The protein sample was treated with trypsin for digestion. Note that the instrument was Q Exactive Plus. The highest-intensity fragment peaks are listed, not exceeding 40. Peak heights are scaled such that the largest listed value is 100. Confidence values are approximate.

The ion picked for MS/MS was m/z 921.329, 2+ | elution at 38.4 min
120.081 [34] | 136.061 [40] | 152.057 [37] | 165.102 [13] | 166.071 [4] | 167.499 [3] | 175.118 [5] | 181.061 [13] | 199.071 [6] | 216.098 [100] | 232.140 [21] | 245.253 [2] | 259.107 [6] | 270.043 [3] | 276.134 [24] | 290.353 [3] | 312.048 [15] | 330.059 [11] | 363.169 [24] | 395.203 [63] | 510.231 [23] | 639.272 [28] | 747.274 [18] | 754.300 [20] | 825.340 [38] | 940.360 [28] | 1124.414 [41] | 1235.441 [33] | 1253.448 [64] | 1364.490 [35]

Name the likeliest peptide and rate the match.
SQFQES(+79.97)DDADEDYGR
Conf.: almost certain

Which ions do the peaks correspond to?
{"216.098": "b2", "1253.448": "y11-H3PO4", "395.203": "y3", "1124.414": "y10-H3PO4", "825.340": "y7", "120.081": "immonium F", "639.272": "y5", "940.360": "y8", "276.134": "internal QF", "363.169": "b3", "510.231": "y4", "232.140": "y2", "754.300": "y6", "199.071": "b2-NH3", "175.118": "y1"}

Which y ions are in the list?
y1, y2, y3, y4, y5, y6, y7 and y8.

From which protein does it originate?
Nuclear ubiquitous casein and cyclin-dependent kinase substrate 1 (NUCKS1, Q9H1E3), residues 14 to 28.

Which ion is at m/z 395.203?
m/z 395.203 is identified as y3, representing the last 3 residues (YGR), charge 1+.

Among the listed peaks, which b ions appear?
b2 and b3.